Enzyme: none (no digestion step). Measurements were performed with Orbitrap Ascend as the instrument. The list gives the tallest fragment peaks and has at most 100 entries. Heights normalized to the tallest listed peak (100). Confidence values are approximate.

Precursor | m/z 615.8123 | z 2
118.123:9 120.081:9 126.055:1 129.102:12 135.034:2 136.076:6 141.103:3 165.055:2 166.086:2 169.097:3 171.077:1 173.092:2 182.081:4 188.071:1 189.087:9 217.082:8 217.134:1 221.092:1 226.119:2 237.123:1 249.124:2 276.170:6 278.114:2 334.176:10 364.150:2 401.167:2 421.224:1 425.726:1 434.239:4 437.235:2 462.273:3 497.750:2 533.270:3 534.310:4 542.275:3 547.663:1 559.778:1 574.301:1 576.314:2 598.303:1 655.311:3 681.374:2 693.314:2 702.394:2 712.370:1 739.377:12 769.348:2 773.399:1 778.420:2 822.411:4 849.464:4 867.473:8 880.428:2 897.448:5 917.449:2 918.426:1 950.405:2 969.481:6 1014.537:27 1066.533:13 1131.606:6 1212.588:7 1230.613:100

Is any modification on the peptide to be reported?
Modifications to report: none.

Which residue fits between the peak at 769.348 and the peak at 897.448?
The separation is 128.100, consistent with lysine (K) at residue mass 128.095.

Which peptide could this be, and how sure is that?
SEFKYNKPAF (prob. 99%)

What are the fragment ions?
120.08 F immonium, 136.08 Y immonium, 166.09 y1, 189.09 a2, 217.08 b2, 237.12 y2, 334.18 y3, 364.15 b3, 425.73 y7-NH3²⁺, 434.24 y7²⁺, 462.27 y4, 497.75 b8²⁺, 533.27 b9²⁺, 576.31 y5, 655.31 b5, 739.38 y6, 769.35 b6, 867.47 y7, 880.43 b7-NH3, 897.45 b7, 1014.54 y8, 1230.61 p

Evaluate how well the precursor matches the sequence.
Theory gives m/z 615.8113; the error is then +1.6 ppm.

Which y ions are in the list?
y1, y2, y3, y4, y5, y6, y7 and y8.